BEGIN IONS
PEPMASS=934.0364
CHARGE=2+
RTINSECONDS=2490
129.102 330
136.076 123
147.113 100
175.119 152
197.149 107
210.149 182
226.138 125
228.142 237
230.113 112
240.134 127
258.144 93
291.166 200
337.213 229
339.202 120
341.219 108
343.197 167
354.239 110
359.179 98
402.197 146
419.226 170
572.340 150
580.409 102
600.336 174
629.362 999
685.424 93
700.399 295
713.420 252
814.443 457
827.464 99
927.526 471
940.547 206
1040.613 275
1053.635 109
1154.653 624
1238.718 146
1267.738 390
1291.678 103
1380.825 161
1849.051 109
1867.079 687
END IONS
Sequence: KETQLINIINAPLQGSK (firm)
Mods: none
Calculated mass: 1866.0575 Da
Explained intensity: 74%
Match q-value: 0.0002
Order not fixed by the main ion series: K1-E2, T3-Q4, P12-L13, G15-S16
Fragment assignments: 147.113 (y1); 291.166 (y3); 419.226 (y4); 629.362 (y6); 700.399 (y7); 814.443 (y8); 927.526 (y9); 1040.613 (y10); 1154.653 (y11); 1267.738 (y12); 1380.825 (y13); 258.144 (b2); 600.336 (b5); 713.420 (b6); 827.464 (b7); 940.547 (b8); 1053.635 (b9); 1238.718 (b11); 129.102 (y1-H2O); 402.197 (y4-NH3); 240.134 (b2-H2O); 572.340 (a5); 685.424 (a6); 230.113 (TQ internal); 339.202 (PLQ internal); 341.219 (LIN internal); 343.197 (TQL internal)

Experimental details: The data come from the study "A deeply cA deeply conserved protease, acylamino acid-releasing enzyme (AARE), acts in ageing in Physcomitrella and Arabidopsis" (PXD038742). Peptides were generated by digestion with trypsin. Mass spectrometer: Q Exactive.